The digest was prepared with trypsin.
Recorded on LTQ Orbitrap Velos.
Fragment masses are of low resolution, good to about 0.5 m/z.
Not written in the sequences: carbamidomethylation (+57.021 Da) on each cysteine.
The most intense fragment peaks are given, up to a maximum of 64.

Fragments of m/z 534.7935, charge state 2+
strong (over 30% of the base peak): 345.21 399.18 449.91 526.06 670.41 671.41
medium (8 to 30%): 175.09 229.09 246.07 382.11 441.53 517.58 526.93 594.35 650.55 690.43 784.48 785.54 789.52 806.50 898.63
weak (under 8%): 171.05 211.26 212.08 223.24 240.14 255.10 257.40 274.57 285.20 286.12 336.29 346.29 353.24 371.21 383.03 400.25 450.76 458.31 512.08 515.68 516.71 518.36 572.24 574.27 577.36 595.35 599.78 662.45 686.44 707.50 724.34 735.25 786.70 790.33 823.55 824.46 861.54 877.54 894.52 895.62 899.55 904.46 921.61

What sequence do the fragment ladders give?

From precursor m/z 534.7935 and charge 2+, the neutral mass comes to 1067.572 Da.

The y-ion series, read from the C-terminus, with a start of 19.018 (water plus a proton):
y1 175.09: +156.07 = R
y2 246.07: +70.98 = A
y3 345.21: +99.14 = V
y4 458.31: +113.10 = L/I
y6 670.41: +212.10 = a gap that could be D + P, or L/I + V
y7 784.48: +114.07 = N
y8 898.63: +114.15 = N
Step from the last y ion to MH+: 169.95 = a gap that could be A + V, or G + L/I

b series, N-terminal residue first, counted from a proton (1.007):
b2 171.05: +170.04 = a gap that could be A + V, or G + L/I
b3 285.20: +114.15 = N
b4 399.18: +113.98 = N
b 724.34: +325.16 = an unread stretch
b 823.55: +99.21 = V
b 894.52: +70.97 = A
Going from the last b ion to the whole peptide (MH+ minus water): 156.05 = R

Putting the steps together: {170.04}NN{212.10}LVAR. This is not a full sequence. L stands for leucine or isoleucine, which have the same mass.

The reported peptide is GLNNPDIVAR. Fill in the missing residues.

170.04 = GL (calculated 170.106)
212.10 = PD (calculated 212.080)
Whole peptide: calculated 1067.572 Da, measured 1067.572.

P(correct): 99%
Assignments:
- 175.09: y1 +R
- 246.07: y2 +A
- 345.21: y3 +V
- 458.31: y4 +I
- 670.41: y6 +PD
- 784.48: y7 +N
- 898.63: y8 +N
- 449.91: y8^2
- 171.05: b2 +GL
- 285.20: b3 +N
- 399.18: b4 +N
- 724.34: b7 +PDI
- 823.55: b8 +V
- 894.52: b9 +A
- 229.09: y2-NH3
- 382.11: b4-NH3
- 371.21: a4
- 526.06: prec-H2O^2
- 383.03: b4-NH3+i
- 400.25: b4+i
- 671.41: y6+i
- 785.54: y7+i
- 899.55: y8+i